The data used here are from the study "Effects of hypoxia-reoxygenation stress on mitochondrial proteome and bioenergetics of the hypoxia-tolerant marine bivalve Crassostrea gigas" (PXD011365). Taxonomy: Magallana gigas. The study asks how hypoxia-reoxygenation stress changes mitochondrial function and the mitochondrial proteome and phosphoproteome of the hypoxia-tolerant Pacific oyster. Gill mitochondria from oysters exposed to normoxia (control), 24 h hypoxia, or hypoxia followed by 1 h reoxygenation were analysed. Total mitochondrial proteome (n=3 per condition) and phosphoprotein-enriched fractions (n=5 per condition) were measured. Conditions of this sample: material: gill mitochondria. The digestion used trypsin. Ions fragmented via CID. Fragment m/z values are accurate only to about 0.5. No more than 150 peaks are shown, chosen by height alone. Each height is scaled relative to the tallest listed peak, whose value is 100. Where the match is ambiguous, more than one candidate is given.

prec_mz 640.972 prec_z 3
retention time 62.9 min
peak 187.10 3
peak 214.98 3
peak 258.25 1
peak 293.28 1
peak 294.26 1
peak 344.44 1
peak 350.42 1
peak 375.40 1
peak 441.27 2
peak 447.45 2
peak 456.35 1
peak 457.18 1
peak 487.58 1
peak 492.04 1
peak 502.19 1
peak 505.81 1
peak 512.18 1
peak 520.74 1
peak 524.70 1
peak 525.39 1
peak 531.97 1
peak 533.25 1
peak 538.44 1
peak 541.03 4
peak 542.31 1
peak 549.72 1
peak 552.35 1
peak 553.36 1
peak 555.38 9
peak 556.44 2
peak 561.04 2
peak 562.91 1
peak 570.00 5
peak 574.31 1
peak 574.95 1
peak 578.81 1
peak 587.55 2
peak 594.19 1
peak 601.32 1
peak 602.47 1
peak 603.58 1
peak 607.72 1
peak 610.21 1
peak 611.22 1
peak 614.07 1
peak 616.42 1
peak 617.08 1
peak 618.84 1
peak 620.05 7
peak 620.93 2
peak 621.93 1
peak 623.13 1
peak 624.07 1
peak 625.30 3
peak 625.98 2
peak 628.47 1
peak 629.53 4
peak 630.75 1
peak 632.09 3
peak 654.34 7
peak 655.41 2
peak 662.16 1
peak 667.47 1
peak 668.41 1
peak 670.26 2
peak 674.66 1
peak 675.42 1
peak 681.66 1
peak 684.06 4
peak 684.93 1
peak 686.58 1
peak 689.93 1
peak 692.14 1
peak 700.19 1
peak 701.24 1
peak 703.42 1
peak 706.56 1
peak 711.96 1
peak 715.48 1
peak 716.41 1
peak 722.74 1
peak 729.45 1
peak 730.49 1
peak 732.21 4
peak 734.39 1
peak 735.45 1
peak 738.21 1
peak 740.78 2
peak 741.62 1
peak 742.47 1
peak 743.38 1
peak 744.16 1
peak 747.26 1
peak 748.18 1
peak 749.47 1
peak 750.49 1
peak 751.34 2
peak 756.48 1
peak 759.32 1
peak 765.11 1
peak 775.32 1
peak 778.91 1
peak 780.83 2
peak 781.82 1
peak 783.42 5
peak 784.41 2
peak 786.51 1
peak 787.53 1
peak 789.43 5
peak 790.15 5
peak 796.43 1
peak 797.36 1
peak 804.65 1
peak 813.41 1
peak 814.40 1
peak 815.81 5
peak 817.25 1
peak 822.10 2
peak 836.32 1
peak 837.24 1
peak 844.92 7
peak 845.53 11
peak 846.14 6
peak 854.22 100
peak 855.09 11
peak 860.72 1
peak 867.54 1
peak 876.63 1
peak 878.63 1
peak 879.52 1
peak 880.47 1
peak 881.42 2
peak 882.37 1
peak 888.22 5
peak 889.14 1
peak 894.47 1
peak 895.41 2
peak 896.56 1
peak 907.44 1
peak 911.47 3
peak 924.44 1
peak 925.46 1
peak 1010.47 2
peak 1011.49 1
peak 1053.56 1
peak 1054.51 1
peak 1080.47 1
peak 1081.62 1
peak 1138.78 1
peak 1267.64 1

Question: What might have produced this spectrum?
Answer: TLEDKFFEQEVNFM[Oxidation]K
Chance of being right: 99%
Alternatives: n/a

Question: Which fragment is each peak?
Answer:
187.10  a2
555.38  y4
556.44  y4 M+1
625.30  b10-H2O²⁺
654.34  y5
655.41  y5 M+1
684.06  b11²⁺
740.78  b12²⁺
783.42  y6
784.41  y6 M+1
789.43  y12²⁺
844.92  y13-H2O²⁺
854.22  y13²⁺
888.22  b14²⁺
911.47  y7
1010.47  b8
1011.49  b8 M+1

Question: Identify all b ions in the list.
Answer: b8, b11, b12 and b14.

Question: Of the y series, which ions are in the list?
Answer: y4, y5, y6, y7, y12 and y13.

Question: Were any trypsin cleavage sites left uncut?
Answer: Total missed: 1 (after K5).